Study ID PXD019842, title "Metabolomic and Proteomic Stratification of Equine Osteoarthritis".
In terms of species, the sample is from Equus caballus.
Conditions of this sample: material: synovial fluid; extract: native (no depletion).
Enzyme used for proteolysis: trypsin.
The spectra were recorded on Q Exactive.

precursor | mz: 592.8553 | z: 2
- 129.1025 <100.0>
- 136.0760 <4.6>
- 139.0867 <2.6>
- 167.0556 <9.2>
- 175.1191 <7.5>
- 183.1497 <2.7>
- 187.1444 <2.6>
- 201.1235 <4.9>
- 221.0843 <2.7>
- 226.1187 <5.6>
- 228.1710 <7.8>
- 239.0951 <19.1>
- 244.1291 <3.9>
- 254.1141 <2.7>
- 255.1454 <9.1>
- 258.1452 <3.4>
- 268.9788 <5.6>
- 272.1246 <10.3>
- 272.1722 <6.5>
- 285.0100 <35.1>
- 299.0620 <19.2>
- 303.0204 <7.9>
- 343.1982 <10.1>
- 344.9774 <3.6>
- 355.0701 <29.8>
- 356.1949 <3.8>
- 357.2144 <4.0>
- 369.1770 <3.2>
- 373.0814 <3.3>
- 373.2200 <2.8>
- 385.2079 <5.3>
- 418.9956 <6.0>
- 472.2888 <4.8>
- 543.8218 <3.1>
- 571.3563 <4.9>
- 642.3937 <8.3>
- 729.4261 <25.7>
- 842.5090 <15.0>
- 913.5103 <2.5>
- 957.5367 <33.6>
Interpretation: VKDISAVVTPR - high
Precursor mass error: +3.0 ppm
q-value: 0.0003
Measured neutral mass: 1183.696 Da
Interpreted peaks:
175.1191 → y1
228.1710 → b2
255.1454 → y2-NH3
258.1452 → internal SAV
272.1722 → y2
343.1982 → b3
356.1949 → y3-NH3
357.2144 → b7 2+
373.2200 → y3
472.2888 → y4
571.3563 → y5
642.3937 → y6
729.4261 → y7
842.5090 → y8
957.5367 → y9